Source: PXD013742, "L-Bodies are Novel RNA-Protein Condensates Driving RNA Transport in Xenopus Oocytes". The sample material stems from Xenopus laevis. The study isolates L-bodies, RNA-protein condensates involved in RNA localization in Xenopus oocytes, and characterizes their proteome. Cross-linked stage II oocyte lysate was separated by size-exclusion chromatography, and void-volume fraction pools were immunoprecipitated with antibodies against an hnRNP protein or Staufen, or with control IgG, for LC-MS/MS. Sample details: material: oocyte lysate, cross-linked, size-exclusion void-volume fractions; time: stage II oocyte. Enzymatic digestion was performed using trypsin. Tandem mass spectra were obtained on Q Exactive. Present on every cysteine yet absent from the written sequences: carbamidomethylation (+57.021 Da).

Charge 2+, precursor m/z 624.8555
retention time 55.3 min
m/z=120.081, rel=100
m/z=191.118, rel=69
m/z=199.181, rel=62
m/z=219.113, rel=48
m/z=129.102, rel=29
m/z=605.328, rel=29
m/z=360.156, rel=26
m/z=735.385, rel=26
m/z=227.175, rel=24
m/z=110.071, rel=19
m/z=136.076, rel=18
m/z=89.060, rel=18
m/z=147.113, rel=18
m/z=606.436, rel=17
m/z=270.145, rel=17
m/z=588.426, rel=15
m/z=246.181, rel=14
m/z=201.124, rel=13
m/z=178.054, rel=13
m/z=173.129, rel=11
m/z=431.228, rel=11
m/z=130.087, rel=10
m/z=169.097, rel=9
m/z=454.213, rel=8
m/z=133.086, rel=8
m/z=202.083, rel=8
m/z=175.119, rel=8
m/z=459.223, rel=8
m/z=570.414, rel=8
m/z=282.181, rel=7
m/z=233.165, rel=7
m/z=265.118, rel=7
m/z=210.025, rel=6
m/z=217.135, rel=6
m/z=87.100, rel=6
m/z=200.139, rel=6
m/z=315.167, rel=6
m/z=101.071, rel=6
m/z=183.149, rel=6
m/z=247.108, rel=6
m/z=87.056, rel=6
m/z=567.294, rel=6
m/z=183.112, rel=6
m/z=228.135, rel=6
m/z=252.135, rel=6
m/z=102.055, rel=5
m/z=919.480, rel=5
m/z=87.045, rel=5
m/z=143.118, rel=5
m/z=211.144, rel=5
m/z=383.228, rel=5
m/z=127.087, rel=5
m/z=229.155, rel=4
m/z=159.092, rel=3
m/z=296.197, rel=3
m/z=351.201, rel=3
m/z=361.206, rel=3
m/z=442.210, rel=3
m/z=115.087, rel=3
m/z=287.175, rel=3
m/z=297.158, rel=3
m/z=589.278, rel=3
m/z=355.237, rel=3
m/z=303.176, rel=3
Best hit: ILSSLPALCFK - firm, 99%
Modified residues: only the fixed ones; Formula: C58H97N13O15S; Calculated monoisotopic mass: 1247.6948 Da; Error: +1.3 ppm; Backbone bonds with an ion: 5 of 10; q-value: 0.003; From protein: Gem-associated protein 4 (gemin4.L, A0A1L8HG39); Taxon: Xenopus laevis; Observed mass: 1247.696 Da; Stretches of unproven order: S3-L5, P6-A7, C9-F10
Fragment ions: 147.113 (y1) | 454.213 (y3) | 567.294 (y4) | 735.385 (y6) | 227.175 (b2) | 129.102 (y1-18) | 130.087 (y1-17) | 296.197 (b3-18) | 383.228 (b4-18) | 199.181 (a2) | 282.181 (LPA internal) | 442.210 (PALC internal) | 589.278 (PALCF internal) | 120.081 (Imm-F)